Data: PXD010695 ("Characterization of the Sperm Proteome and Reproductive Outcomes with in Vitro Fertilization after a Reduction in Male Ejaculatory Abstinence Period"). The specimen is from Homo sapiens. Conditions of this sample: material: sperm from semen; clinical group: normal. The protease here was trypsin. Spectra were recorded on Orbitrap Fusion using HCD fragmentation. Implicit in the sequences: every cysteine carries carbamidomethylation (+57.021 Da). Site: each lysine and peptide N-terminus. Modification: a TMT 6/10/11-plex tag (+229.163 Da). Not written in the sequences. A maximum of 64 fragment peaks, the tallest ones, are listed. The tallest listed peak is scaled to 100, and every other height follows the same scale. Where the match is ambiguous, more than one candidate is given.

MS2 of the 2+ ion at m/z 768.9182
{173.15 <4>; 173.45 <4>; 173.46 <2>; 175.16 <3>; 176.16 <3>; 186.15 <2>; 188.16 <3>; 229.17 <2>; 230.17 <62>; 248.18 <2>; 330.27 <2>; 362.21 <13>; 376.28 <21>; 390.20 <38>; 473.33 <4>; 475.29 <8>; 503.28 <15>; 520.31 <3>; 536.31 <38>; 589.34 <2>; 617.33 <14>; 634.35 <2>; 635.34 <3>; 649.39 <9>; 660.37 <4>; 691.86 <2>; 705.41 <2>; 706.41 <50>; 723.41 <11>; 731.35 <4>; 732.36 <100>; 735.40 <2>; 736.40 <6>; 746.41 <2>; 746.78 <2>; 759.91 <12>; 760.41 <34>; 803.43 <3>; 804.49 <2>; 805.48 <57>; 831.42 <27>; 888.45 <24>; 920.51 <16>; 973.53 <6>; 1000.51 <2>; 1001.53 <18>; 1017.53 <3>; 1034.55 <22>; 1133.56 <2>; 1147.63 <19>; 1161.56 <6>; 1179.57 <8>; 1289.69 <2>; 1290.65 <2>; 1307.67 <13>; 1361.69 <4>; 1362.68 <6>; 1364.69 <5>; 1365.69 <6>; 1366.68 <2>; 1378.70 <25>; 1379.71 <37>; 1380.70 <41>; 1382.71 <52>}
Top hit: CLNDVGICK - 99%
Calculated monoisotopic mass: 1535.8206 Da
Explained intensity: 69%
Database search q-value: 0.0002
Source protein: Beta-defensin 126 (DEFB126, Q9BYW3)
Protein positions: 27-35
Observed mass: 1535.822 Da
Order not fixed by the main ion series: none
Peak annotations:
{173.15 <4> = n/a; 173.45 <4> = n/a; 173.46 <2> = n/a; 175.16 <3> = n/a; 176.16 <3> = n/a; 186.15 <2> = n/a; 188.16 <3> = n/a; 229.17 <2> = n/a; 230.17 <62> = tag ion; 248.18 <2> = n/a; 330.27 <2> = n/a; 362.21 <13> = a1; 376.28 <21> = y1; 390.20 <38> = b1; 473.33 <4> = n/a; 475.29 <8> = a2; 503.28 <15> = b2; 520.31 <3> = n/a; 536.31 <38> = y2; 589.34 <2> = a3; 617.33 <14> = b3; 634.35 <2> = n/a; 635.34 <3> = n/a; 649.39 <9> = y3; 660.37 <4> = n/a; 691.86 <2> = n/a; 705.41 <2> = n/a; 706.41 <50> = y4; 723.41 <11> = n/a; 731.35 <4> = n/a; 732.36 <100> = b4; 735.40 <2> = n/a; 736.40 <6> = n/a; 746.41 <2> = n/a; 746.78 <2> = n/a; 759.91 <12> = prec-H2O++; 760.41 <34> = prec-NH3++; 803.43 <3> = a5; 804.49 <2> = n/a; 805.48 <57> = y5; 831.42 <27> = b5; 888.45 <24> = b6; 920.51 <16> = y6; 973.53 <6> = a7; 1000.51 <2> = n/a; 1001.53 <18> = b7; 1017.53 <3> = y7-NH3; 1034.55 <22> = y7; 1133.56 <2> = a8; 1147.63 <19> = y8; 1161.56 <6> = b8; 1179.57 <8> = n/a; 1289.69 <2> = n/a; 1290.65 <2> = n/a; 1307.67 <13> = n/a; 1361.69 <4> = n/a; 1362.68 <6> = n/a; 1364.69 <5> = n/a; 1365.69 <6> = n/a; 1366.68 <2> = n/a; 1378.70 <25> = n/a; 1379.71 <37> = n/a; 1380.70 <41> = n/a; 1382.71 <52> = n/a}